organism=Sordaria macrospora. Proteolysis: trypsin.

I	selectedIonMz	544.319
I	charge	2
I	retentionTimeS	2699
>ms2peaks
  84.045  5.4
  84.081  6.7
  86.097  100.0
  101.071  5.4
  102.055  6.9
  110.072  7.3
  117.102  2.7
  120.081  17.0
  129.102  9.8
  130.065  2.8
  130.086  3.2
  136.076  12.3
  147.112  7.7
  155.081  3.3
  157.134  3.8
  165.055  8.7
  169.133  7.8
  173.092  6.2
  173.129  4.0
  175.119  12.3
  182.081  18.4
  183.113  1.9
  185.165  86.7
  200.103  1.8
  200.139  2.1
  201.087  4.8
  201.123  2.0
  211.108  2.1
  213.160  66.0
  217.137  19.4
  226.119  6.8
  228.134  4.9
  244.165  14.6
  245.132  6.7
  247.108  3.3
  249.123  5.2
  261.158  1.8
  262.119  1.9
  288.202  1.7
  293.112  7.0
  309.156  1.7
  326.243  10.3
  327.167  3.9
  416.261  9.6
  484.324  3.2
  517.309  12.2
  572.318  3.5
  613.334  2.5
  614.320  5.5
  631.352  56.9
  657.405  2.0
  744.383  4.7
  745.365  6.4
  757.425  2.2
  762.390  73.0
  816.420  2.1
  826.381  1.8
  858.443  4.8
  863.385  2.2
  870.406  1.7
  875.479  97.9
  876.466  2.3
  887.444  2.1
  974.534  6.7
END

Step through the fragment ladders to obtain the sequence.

Taking the precursor at m/z 544.319 with its charge of 2+, we get a neutral mass of 1086.623 Da.

Stepping through the y ions from the C-terminus, beginning from water plus a proton (19.018):
y1 175.119: +156.101 = R
y2 288.202: +113.083 = L/I
y? 416.261: +128.059 = a gap that may be Q, or A + G (this step gives no order)
y? 517.309: +101.048 = T
y? 631.352: +114.043 = N
y? 762.390: +131.038 = M
y? 875.479: +113.089 = L/I
Last y ion to whole peptide (MH+): 212.15 = a gap that may be L/I + V (this step gives no order)

b ions, from the N-terminus, starting at a proton (1.007):
b2 213.160: +212.153 = a gap that may be L/I + V (this step gives no order)
b3 326.243: +113.083 = L/I

Putting the steps together: [212.153 Da]LMNT[128.059 Da]LR. This is not a full sequence. I and L are not distinguished.

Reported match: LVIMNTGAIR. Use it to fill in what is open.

The gap of 212.153 is LV, calculated 212.152.
The gap of 128.059 is GA, calculated 128.059.
Its calculated mass is 1086.622 Da, and the precursor gives 1086.623.

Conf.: 0.99
Explained peaks: 175.119 is y1, 288.202 is y2, 416.261 is y4, 517.309 is y5, 631.352 is y6, 762.390 is y7, 875.479 is y8, 213.160 is b2, 326.243 is b3, 614.320 is y6-NH3, 744.383 is y7-H2O, 745.365 is y7-NH3, 858.443 is y8-NH3, 185.165 is a2, 217.137 is int(IM-CO), 245.132 is int(IM), 86.097 is immonium L/I